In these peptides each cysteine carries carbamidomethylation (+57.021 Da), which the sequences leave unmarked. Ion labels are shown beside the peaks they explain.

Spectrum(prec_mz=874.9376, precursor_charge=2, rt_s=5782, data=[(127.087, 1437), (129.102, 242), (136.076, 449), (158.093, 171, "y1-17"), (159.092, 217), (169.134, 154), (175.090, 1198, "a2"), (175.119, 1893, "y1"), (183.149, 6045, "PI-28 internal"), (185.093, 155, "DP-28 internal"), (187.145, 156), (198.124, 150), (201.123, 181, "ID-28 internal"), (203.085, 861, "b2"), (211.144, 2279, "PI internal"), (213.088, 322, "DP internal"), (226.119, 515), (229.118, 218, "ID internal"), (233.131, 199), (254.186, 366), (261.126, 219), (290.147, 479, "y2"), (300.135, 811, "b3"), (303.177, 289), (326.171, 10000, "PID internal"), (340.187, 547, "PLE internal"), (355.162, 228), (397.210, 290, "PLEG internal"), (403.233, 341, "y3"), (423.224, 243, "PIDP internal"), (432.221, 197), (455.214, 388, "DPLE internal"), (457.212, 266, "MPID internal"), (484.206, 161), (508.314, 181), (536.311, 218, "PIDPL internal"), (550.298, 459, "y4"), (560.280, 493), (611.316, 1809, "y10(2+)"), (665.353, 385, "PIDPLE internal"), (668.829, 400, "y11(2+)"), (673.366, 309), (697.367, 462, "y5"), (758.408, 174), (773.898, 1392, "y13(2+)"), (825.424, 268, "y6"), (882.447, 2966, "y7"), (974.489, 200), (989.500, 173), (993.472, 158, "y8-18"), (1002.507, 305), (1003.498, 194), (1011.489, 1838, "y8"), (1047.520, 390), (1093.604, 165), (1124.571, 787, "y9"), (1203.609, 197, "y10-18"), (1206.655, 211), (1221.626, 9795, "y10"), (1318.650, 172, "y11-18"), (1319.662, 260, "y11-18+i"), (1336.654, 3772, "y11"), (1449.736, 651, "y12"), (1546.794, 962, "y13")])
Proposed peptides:
  AMPIDPLEGQFFIDR (99%)
PTMs: none | Molecular formula: C80H121N19O23S | Monoisotopic mass: 1747.8603 Da | Precursor mass error: +0.2 ppm | Explained intensity: 87% | Cleavages seen: 13 of 14 | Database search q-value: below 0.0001 | Source protein: PilG (pilG, O30384) | Taxon: Myxococcus xanthus

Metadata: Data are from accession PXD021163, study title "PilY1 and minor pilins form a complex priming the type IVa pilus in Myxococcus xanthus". The sample under study is from Myxococcus xanthus DK 1622. Recorded for this sample: strain: DK1622 derivative. The digestion used trypsin. Acquisition was done on Q Exactive.